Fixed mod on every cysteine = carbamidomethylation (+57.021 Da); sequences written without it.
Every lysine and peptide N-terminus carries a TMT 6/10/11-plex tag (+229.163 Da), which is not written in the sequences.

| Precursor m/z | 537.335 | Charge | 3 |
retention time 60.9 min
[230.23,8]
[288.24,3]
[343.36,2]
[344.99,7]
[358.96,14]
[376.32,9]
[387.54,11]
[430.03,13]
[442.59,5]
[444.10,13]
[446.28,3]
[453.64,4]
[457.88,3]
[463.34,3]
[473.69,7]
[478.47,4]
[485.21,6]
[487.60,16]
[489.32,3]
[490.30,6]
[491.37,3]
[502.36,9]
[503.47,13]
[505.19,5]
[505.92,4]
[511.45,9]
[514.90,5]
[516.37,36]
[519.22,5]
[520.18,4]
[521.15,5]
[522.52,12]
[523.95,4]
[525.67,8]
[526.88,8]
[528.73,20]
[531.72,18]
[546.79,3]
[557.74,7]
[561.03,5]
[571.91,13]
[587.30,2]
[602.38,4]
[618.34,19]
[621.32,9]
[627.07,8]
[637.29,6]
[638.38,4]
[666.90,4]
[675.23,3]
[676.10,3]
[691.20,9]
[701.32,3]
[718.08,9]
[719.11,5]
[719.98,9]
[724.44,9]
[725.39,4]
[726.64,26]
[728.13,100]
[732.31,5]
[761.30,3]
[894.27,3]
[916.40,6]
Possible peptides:
1) KEGLSFNK | 0.99
Mods: only the fixed ones
Chemical formula: C65[13C]12H127N14[15N]3O19
Share of listed intensity explained: 25%
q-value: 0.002
Protein: DBH-like monooxygenase protein 1 (MOXD1, Q6UVY6)
Organism: Homo sapiens
Neutral mass: 1608.983 Da
Interpreted peaks: 376.32 = y1; 490.30 = y2; 637.29 = y3; 724.44 = y4; 587.30 = b1; 358.96 = b2++; 387.54 = b3++; 444.10 = b4++; 487.60 = b5++; 561.03 = b6++; 618.34 = b7++; 503.47 = y7-H2O++; 531.72 = precursor-H2O+++; 725.39 = y4 isotope

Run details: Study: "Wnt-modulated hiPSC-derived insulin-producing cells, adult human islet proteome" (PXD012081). The sample analysed here came from Homo sapiens. Digestion enzyme: trypsin. Fragmentation was carried out by CID, with Orbitrap Fusion as the instrument. Fragment m/z values are accurate only to about 0.5.